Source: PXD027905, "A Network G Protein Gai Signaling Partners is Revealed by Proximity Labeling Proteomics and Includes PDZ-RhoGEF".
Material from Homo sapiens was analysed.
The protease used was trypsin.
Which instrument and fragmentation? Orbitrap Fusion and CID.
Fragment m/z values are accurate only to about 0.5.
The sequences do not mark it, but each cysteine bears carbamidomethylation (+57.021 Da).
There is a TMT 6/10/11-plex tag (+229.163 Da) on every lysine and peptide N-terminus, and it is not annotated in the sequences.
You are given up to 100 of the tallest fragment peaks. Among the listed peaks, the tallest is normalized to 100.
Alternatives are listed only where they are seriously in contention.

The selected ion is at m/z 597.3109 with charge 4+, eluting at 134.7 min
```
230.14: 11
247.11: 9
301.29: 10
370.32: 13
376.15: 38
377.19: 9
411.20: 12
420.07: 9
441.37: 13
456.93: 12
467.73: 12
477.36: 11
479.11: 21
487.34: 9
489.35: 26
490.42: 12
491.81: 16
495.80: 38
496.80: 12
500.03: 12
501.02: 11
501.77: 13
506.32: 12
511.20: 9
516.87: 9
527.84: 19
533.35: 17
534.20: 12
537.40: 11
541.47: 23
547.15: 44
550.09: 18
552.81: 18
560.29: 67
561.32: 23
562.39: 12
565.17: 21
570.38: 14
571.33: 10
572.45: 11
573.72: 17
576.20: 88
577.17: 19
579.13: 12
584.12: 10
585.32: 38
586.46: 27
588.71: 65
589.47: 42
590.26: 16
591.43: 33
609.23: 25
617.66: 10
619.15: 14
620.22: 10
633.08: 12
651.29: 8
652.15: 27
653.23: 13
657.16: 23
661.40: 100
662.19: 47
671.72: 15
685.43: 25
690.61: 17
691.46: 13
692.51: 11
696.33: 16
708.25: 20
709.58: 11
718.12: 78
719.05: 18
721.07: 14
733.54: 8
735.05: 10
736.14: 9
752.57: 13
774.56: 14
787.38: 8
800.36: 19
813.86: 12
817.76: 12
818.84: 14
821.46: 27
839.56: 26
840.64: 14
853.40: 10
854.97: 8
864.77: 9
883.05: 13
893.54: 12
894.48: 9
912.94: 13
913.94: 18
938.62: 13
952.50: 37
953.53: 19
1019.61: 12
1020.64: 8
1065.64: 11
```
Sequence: IMDYSLLMSIHNIDHAQR, probable
PTMs: only the fixed ones
Chemical formula: C101[13C]4H169N28[15N]O30S2
Mass error: +0.4 ppm
Share of listed intensity explained: 19%
Bond coverage: 7 of 17
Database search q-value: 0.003
Measured neutral mass: 2385.214 Da
Fragment matches: 495.80 is y8 2+, 661.40 is y11 2+, 718.12 is y12 2+, 752.57 is b4, 774.56 is y13 2+, 839.56 is b5, 840.64 is b5 iso1, 853.40 is y7, 938.62 is b14 2+, 952.50 is b6, 953.53 is b6 iso1, 1065.64 is b7